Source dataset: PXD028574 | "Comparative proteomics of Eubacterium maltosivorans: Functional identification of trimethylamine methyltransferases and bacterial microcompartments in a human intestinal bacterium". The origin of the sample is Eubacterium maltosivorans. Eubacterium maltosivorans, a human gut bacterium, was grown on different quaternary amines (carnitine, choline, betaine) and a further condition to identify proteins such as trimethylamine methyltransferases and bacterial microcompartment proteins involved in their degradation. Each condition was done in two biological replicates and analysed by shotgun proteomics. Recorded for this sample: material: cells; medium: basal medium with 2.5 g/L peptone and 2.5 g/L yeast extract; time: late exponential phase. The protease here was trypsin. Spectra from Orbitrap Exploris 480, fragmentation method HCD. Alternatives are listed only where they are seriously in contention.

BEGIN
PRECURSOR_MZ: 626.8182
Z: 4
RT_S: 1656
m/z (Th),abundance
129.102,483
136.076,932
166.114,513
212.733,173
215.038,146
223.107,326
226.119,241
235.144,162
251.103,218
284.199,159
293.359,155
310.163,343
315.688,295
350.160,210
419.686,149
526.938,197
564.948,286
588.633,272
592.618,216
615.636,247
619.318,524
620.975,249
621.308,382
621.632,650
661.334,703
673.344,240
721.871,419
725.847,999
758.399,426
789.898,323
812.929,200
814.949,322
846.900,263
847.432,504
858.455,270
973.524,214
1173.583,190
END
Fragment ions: 619.318 (y5) | 310.163 (y5++) | 129.102 (b2++ +KK) | 721.871 (b13++) | 812.929 (b15-H2O++) | 136.076 (immonium Y)
Best candidate: KKEVDAIHPGYGFLSENPEFAR
Estimated confidence: 60%